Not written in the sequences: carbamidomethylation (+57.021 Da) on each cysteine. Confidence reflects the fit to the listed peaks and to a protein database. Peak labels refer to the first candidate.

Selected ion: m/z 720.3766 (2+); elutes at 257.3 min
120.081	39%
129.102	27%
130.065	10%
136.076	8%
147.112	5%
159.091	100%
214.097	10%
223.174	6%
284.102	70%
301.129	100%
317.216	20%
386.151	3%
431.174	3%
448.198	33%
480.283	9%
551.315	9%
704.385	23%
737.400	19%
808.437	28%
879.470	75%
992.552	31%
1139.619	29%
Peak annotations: 147.112 y1 +K | 317.216 y3 +GL | 480.283 y4 +Y | 551.315 y5 +A | 737.400 y6 +W | 808.437 y7 +A | 879.470 y8 +A | 992.552 y9 +L | 1139.619 y10 +F | 301.129 b2 +WN | 448.198 b3 +F | 129.102 y1-18 | 284.102 b2-17 | 431.174 b3-17 | 120.081 imm(F) | 136.076 imm(Y) | 159.091 imm(W)
Likeliest peptide: WNFLAAWAYGLK (prob. 99%)
PTMs: none | Theoretical neutral mass: 1438.7398 Da | Mass error: -0.8 ppm | Share of listed intensity explained: 92% | Bonds covered: 9 of 11 | From protein: Sulfate ABC transporter (sbp-II, Q88CK9) | Residues: 166-177 | Neutral mass: 1438.739 Da

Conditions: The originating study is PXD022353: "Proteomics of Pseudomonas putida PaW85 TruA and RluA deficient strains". This one is from Pseudomonas putida KT2440. Experimental condition: strain: PaW85 (KT2440 isogenic); material: whole cells; genotype: rluA deletion; medium: M9 glucose + casamino acids; time: mid-log phase. The protease used was trypsin. Run on LTQ Orbitrap XL.